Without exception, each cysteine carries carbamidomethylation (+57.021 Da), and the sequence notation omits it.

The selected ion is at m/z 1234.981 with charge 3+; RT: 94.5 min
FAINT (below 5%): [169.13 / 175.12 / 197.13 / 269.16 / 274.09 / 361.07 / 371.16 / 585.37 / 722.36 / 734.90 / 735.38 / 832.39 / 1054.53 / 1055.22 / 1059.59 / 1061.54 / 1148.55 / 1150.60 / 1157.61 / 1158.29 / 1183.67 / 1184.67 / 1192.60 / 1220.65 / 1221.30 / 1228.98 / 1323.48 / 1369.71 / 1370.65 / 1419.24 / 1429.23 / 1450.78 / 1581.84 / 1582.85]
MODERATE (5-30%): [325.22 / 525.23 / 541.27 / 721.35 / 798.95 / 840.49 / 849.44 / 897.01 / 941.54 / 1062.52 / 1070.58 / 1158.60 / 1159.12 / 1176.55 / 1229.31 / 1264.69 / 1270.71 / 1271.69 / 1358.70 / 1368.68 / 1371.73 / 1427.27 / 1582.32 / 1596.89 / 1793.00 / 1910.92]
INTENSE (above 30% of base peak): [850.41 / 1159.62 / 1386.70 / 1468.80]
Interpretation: ETPGRPPDPTGAPLPGPTGDPVKPTSLETPSAPLLSR - 90%
Modified residues: none; Formula: C163H264N44O54; Calculated mass: 3701.9265 Da; Matched intensity: 82%; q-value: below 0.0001; Organism: Homo sapiens; Order not fixed by the main ion series: E1-R5, P9-A12, P13-L14, P15-D20, P21-V22, P30-A32, P33-S36
Fragment assignments: 169.13 [internal PV-CO], 175.12 [y1], 197.13 [internal PV], 325.22 [internal PVK], 371.16 [internal DPTG], 525.23 [internal PGPTGD], 541.27 [b5], 585.37 [y5], 734.90 [y14++], 735.38 [b7], 798.95 [y15++], 832.39 [b8-H2O], 840.49 [y8], 850.41 [b8], 897.01 [y17++], 941.54 [y9], 1070.58 [y10], 1150.60 [y23-NH3++], 1159.12 [y23++], 1159.62 [y23++ isotope], 1176.55 [b12], 1183.67 [y11], 1184.67 [y11 isotope], 1228.98 [precursor-H2O+++], 1229.31 [precursor-NH3+++], 1270.71 [y12], 1358.70 [a14], 1368.68 [b14-H2O], 1371.73 [y13], 1386.70 [b14], 1427.27 [y29++], 1450.78 [y14-H2O], 1468.80 [y14], 1581.84 [y32++], 1596.89 [y15], 1793.00 [y17], 1910.92 [b20]

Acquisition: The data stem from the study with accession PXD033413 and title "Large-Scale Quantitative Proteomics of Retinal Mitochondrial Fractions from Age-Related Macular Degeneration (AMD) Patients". Organism: Homo sapiens. Sample details: material: retinal pigment epithelium, organelle-enriched fraction; clinical group: no AMD (Minnesota Grading System stage 1). The protein sample was treated with trypsin for digestion. Source instrument: Orbitrap Fusion Lumos.